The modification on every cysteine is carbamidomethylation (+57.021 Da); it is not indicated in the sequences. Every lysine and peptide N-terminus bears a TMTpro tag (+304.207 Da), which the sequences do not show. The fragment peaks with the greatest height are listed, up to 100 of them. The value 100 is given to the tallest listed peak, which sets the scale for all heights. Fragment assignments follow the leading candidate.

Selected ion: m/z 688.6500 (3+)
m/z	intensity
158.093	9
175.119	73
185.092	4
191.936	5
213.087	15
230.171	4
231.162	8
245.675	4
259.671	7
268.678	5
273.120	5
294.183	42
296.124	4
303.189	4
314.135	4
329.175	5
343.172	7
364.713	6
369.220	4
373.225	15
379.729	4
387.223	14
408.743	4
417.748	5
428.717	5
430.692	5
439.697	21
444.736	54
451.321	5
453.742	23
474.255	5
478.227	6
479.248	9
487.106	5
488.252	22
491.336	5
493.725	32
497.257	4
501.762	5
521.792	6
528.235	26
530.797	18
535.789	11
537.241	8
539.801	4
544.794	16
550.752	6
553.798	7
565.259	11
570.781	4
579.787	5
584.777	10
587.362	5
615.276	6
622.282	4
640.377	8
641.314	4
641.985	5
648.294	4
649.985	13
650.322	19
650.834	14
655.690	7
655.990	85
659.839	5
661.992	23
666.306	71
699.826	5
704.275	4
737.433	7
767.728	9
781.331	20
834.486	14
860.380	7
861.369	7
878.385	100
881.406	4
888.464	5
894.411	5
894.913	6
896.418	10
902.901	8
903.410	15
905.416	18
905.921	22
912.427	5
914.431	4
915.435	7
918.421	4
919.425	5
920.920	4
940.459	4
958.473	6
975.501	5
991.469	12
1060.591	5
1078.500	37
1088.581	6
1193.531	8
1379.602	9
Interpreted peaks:
* 175.12 = y1
* 478.23 = y4
* 565.26 = y5
* 666.31 = y6
* 781.33 = y7
* 878.39 = y8
* 439.70 = y8 2+
* 991.47 = y9
* 1078.50 = y10
* 1193.53 = y11
* 1379.60 = y12
* 231.16 = b1 2+
* 259.67 = b2 2+
* 343.17 = b3 2+
* 493.73 = b5 2+
* 537.24 = b6 2+
* 699.83 = b9 2+
* 158.09 = y1-NH3
* 273.12 = y2-NH3
* 648.29 = y6-H2O
* 860.38 = y8-H2O
* 430.69 = y8-H2O 2+
* 587.36 = b3-H3PO4
* 294.18 = b3-H3PO4 2+
* 387.22 = b4-H3PO4 2+
* 888.46 = b5-H3PO4
* 444.74 = b5-H3PO4 2+
* 975.50 = b6-H3PO4
* 488.25 = b6-H3PO4 2+
* 528.24 = b6-H2O 2+
* 1088.58 = b7-H3PO4
* 544.79 = b7-H3PO4 2+
* 584.78 = b7-H2O 2+
* 650.83 = b9-H3PO4 2+
* 655.99 = prec-H3PO4 3+
* 185.09 = internal PD-CO
* 213.09 = internal PD
* 296.12 = internal PDT-H2O
* 314.14 = internal PDT
Peptide: RGS(ph)WDSLPDTSSTDR [very strong, 99%]
Formula: C76[13C]7H132N23[15N]2O34P
Calculated monoisotopic mass: 2062.9282 Da
Error: +0.0 ppm
Matched intensity: 64%
Bonds covered: 12 of 14
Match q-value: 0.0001
From protein: Leucine rich adaptor protein 1 (Lurap1, Q9D6I9)
Organism: Mus musculus
Residues the ladder does not order: S12-D14

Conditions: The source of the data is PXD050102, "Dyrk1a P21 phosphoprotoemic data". The specimen is from Mus musculus. Cleaved with trypsin. Peptides were fragmented with HCD and the spectra were recorded on Orbitrap Fusion.